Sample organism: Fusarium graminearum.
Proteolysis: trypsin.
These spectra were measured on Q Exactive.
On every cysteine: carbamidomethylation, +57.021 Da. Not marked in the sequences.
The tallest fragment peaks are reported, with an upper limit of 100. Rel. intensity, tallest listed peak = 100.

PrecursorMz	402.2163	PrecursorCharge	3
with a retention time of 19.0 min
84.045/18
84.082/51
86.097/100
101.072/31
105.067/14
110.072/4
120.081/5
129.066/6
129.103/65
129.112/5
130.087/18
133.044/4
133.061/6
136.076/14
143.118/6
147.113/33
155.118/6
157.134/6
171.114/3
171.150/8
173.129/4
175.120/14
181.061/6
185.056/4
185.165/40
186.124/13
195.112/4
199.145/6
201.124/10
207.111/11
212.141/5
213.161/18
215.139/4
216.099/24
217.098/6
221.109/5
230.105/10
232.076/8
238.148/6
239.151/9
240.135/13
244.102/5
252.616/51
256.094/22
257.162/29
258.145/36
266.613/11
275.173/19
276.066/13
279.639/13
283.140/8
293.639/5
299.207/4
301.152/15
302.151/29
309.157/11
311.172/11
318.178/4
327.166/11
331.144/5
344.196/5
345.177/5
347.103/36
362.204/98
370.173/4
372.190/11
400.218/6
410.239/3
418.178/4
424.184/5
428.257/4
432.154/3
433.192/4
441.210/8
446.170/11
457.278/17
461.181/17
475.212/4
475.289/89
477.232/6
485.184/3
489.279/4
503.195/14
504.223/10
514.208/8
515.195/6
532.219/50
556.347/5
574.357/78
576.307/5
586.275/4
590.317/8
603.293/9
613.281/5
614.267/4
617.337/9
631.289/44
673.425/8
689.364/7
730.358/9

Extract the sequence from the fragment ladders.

The uncharged mass of the precursor at m/z 402.2163 (3+) is 1203.627 Da.

y ions read from the C-terminal end; the starting point is water plus a proton (19.018):
y1 147.113: +128.095 = K
y2 275.173: +128.060 = Q
y3 362.204: +87.031 = S
y4 475.289: +113.085 = L/I
y5 574.357: +99.068 = V
y6 673.425: +99.068 = V
MH+ exceeds the last y ion by 531.21, corresponding to an open gap

b series read N-terminus first; origin at a proton (1.007):
b2 186.124: +185.117 = tentatively G + K, order unknown
b3 301.152: +115.028 = D
b4 461.181: +160.029 = C(+57.02)
b5 532.219: +71.038 = A
b6 631.289: +99.070 = V
b7 730.358: +99.069 = V

Result: [gap 185.117]DCAVVLSQK, incomplete where a mass is shown. Mass does not tell L from I, so L stands for either.

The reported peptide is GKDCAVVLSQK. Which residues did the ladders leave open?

185.117: GK, 185.116 by calculation
Whole peptide: calculated 1203.628 Da, measured 1203.627.

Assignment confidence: very high
Identified fragments:
147.113 y1
275.173 y2
362.204 y3
475.289 y4
238.148 y4 2+
574.357 y5
673.425 y6
186.124 b2
301.152 b3
461.181 b4
532.219 b5
266.613 b5 2+
631.289 b6
730.358 b7
129.103 y1-H2O
130.087 y1-NH3
257.162 y2-H2O
258.145 y2-NH3
344.196 y3-H2O
345.177 y3-NH3
457.278 y4-H2O
556.347 y5-H2O
283.140 b3-H2O
514.208 b5-H2O
515.195 b5-NH3
613.281 b6-H2O
614.267 b6-NH3
504.223 a5
603.293 a6
143.118 AV-CO internal
171.114 AV internal
171.150 VV-CO internal
173.129 LS-CO internal
185.165 VL-CO internal
199.145 VV internal
201.124 LS internal
213.161 VL internal
216.099 SQ internal
232.076 CA internal
276.066 DC internal
331.144 CAV internal
347.103 DCA internal
446.170 DCAV internal
84.045 imm. Q-NH3
84.082 imm. K-NH3
86.097 imm. L/I
101.072 imm. Q
133.044 imm. C(cam)